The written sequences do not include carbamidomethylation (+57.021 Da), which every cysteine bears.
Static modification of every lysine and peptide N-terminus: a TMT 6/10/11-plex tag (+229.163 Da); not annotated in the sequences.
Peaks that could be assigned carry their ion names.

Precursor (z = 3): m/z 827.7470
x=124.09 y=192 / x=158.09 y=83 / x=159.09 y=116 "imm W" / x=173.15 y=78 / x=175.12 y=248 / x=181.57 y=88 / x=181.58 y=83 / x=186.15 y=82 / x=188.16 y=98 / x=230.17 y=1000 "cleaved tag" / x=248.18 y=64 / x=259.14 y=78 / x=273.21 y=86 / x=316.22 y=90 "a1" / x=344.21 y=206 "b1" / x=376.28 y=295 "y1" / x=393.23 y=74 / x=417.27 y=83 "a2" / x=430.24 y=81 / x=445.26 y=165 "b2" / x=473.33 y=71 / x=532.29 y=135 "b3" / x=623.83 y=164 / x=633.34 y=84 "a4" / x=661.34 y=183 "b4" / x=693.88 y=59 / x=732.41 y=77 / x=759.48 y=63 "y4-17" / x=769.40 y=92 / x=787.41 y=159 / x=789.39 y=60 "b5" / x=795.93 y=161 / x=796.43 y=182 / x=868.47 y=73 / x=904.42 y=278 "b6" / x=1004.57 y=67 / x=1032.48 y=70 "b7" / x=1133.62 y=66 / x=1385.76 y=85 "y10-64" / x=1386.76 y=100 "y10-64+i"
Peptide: NTSEQDQPM(+15.99)GGWEMIRK, 0.55; alternatively NTSEQDQPMGGWEM(+15.99)IRK, 0.40
Protein's organism: Mus musculus
Observed mass: 2480.219 Da

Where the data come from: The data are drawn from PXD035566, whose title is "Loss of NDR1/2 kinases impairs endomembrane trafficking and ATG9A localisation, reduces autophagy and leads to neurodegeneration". Species sampled: Mus musculus. Protease: trypsin. Fragmentation: HCD; instrument: Orbitrap Eclipse.